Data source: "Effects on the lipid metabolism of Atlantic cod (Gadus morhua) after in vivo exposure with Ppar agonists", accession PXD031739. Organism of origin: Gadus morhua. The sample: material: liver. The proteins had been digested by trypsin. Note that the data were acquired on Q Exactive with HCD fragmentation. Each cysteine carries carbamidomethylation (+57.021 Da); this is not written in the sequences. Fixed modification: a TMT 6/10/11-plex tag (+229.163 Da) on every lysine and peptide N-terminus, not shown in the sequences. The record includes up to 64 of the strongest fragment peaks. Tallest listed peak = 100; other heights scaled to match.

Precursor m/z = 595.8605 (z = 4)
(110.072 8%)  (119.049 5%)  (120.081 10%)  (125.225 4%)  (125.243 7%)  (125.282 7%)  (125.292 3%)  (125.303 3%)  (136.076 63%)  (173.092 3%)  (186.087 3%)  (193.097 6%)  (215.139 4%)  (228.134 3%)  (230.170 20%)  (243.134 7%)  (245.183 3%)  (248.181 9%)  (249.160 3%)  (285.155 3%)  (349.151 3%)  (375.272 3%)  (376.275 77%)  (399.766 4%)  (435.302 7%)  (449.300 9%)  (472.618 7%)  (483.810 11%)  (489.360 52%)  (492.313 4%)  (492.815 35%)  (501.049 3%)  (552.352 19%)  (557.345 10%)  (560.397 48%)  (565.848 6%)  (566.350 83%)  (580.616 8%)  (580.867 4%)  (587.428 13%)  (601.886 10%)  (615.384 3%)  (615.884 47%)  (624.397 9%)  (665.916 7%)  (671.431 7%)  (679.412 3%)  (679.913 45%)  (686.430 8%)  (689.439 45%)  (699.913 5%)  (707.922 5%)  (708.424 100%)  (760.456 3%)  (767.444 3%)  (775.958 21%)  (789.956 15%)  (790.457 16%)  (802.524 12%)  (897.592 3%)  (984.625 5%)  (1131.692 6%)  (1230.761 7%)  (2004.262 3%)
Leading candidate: KPNVSFVQGYIEALK [0.99]
Mods: only the fixed ones
Calculated monoisotopic mass: 2379.4135 Da
Precursor mass error: -0.2 ppm
Matched intensity: 80%
Bond coverage: 13 of 14
Precursor neutral mass: 2379.413 Da
Fragment annotation: 120.08 is imm F; 136.08 is imm Y; 186.09 is internal QG; 215.14 is internal IE-CO; 228.13 is internal VQ; 230.17 is tag ion; 243.13 is internal IE; 245.18 is y2++; 285.16 is internal VQG; 349.15 is internal QGY; 376.28 is y1; 399.77 is b3++; 449.30 is b4++; 483.81 is b5-H2O++; 489.36 is y2; 492.82 is b5++; 557.35 is b6-H2O++; 560.40 is y3; 566.35 is b6++; 587.43 is b1; 615.88 is b7++; 671.43 is y4-H2O; 679.91 is b8++; 689.44 is y4; 699.91 is b9-NH3++; 708.42 is b9++; 789.96 is b10++; 790.46 is b10++ 13C; 802.52 is y5; 897.59 is b4; 984.63 is b5; 1131.69 is b6; 1230.76 is b7